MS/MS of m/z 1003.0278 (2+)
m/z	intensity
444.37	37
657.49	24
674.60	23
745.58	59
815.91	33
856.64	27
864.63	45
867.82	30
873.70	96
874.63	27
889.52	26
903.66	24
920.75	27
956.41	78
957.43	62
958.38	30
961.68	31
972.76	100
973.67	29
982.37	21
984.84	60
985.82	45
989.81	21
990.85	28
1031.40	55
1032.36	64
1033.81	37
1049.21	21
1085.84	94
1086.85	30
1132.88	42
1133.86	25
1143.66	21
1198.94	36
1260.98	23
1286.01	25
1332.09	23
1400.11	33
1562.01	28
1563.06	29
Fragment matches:
mz,ion
444.37,y4
674.60,y6 +TE
745.58,y7 +A
873.70,y8 +Q
972.76,y9 +V
1085.84,y10 +L
1198.94,y11 +L
1286.01,y12 +S
1400.11,y13 +N
1563.06,y14 +Y
920.75,b8
1033.81,b9 +L
1132.88,b10 +V
1260.98,b11 +Q
1562.01,b14 +ATE
657.49,y6-NH3
856.64,y8-NH3
903.66,b8-NH3
874.63,y8 13C
973.67,y9 13C
1086.85,y10 13C
1133.86,b10 13C
Peptide candidates:
1. LVDDYNSLLVQATEPLSK [confident, 99%]
Intensity explained: 56% | Cleavages seen: 10 of 17 | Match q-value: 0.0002 | Protein match: V-type proton ATPase subunit (SELMODRAFT_176203, D8RLD7) | Order not shown by the fragments: L1-D4, T13-E14, P15-K18

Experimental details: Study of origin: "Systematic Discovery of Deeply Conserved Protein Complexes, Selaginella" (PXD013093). The sample comes from Selaginella moellendorffii. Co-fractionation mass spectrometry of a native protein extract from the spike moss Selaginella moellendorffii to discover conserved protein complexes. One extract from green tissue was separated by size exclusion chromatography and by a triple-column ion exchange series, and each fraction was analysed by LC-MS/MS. Conditions of this sample: run type: fraction series; material: green tissue; extract: native protein extract, size exclusion chromatography; fraction: SEC fraction 05. Proteins were digested with trypsin. These spectra were measured on Orbitrap Fusion Lumos. Fragments were measured at unit resolution, so match them within 0.5 m/z.